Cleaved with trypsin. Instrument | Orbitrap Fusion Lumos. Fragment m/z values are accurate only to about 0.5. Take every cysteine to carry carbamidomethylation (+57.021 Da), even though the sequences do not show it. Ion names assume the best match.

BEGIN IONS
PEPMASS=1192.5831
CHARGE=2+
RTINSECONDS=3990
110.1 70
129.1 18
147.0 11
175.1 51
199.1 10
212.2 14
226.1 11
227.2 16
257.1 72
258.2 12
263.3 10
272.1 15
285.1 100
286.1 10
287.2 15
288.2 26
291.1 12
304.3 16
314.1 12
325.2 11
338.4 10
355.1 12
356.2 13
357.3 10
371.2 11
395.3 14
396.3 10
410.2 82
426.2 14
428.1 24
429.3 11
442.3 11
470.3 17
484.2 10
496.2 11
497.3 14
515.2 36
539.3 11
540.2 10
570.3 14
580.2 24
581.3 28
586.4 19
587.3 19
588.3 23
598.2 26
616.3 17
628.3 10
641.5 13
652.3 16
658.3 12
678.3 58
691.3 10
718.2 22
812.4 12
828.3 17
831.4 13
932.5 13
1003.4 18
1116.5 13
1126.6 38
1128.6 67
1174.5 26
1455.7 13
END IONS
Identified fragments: y1 at 175.1 | a2 at 257.1 | b2 at 285.1 | y3 at 395.3 | b3-H2O at 410.2 | b3 at 428.1 | b4-H2O at 497.3 | b4 at 515.2 | y5 at 581.3 | a5 at 588.3 | b5-H2O at 598.2 | b5 at 616.3 | b12(2+) at 691.3 | y6 at 718.2 | b7 at 828.3 | y7 at 831.4 | y8 at 932.5 | y9 at 1003.4 | y10 at 1116.5 | y13 at 1455.7
Proposed peptide: HFE(me)STPDTPEIIATIHGEGYR (probable)
PTMs: methylation on E3
Theoretical neutral mass: 2383.1444 Da
Precursor neutral mass: 2383.152 Da
Order taken from the database: H1-F2, P6-D7, P9-I11, G17-E18, G19-Y20